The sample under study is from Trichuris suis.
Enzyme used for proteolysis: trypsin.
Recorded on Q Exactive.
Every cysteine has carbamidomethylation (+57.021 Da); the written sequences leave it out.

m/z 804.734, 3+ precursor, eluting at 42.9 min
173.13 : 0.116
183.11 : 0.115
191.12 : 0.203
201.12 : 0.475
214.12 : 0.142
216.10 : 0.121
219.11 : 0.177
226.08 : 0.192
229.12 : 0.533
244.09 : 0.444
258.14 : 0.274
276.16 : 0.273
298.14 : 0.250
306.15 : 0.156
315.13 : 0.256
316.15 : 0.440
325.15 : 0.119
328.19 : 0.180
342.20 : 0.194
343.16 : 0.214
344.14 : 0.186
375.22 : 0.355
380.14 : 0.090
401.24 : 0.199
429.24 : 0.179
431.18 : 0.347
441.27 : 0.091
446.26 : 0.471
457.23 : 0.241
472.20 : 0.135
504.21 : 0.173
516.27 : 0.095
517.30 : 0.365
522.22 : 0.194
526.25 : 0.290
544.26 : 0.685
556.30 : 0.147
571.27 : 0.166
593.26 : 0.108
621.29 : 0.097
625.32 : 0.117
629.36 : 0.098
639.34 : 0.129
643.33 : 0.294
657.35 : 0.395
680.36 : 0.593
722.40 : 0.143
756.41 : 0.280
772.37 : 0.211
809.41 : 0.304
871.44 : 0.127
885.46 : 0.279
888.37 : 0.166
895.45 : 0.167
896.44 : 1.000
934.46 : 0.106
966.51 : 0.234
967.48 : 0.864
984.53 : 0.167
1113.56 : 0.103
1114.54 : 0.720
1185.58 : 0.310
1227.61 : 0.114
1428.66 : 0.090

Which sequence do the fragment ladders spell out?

Converting the precursor at m/z 804.734 (3+) to neutral mass gives 2411.180 Da.

The y ions, taken from the C-terminus, build up from water plus a proton (19.018):
y2 276.16: +257.14 = possibly E + K, or R + T (order not shown)
y3 375.22: +99.06 = V
y4 446.26: +71.04 = A
y5 517.30: +71.04 = A
y6 680.36: +163.06 = Y
y7 809.41: +129.05 = a gap consistent with E
y8 896.44: +87.03 = S
y9 967.48: +71.04 = A
y10 1114.54: +147.06 = F
y11 1185.58: +71.04 = A
y13 1428.66: +243.08 = possibly D + Q, or E + N (order not shown)
Beyond the last y ion, up to the whole peptide (MH+): 983.53 = an unresolved gap

b ladder as read from the N-terminus, with a proton (1.007) as the base:
b2 201.12: +200.11 = possibly L/I + S, or T + V (order not shown)
b3 316.15: +115.03 = D
b4 429.24: +113.09 = L/I
b5 544.26: +115.02 = D
b6 657.35: +113.09 = L/I
b7 756.41: +99.06 = V
b8 885.46: +129.05 = E
b9 984.53: +99.07 = V
b11 1227.61: +243.08 = possibly D + Q, or E + N (order not shown)

So far the sequence reads {200.11}DLDLVEV{243.08}AFAS{129.05}YAAV{257.14}, with masses in place of the unread parts. Mass does not tell L from I, so L stands for either.

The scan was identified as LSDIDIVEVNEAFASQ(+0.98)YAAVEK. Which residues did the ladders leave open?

The gap of 200.11 is LS, calculated 200.116.
The gap of 243.08 is NE, calculated 243.086.
The gap of 129.05 is Q(+0.98), calculated 129.043.
The gap of 257.14 is EK, calculated 257.138.
The whole peptide comes to 2411.174 Da, against 2411.180 measured.

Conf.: 99%
Peak annotations: a2 = 173.13, b2-18 = 183.11, AF-28 internal = 191.12, b2 = 201.12, VN internal = 214.12, NE-28 internal = 216.10, AF internal = 219.11, NE-18 internal = 226.08, DI internal = 229.12, NE internal = 244.09, y2-18 = 258.14, y2 = 276.16, b3-18 = 298.14, FAS internal = 306.15, NEA internal = 315.13, b3 = 316.15, EVN-18 internal = 325.15, DIV internal = 328.19, IDI internal = 342.20, EVN internal = 343.16, DID internal = 344.14, y3 = 375.22, SQ(+0.98)Y internal = 380.14, a4 = 401.24, b4 = 429.24, SDID internal = 431.18, IDIV internal = 441.27, y4 = 446.26, DIDI internal = 457.23, EVNE internal = 472.20, a5 = 516.27, y5 = 517.30, b5-18 = 526.25, b5 = 544.26, b6-18 = 639.34, b6 = 657.35, y6 = 680.36, b7 = 756.41, y7 = 809.41, b8 = 885.46, y8 = 896.44, b9-18 = 966.51, y9 = 967.48, b9 = 984.53, y10 = 1114.54, y11 = 1185.58, b11 = 1227.61, y13 = 1428.66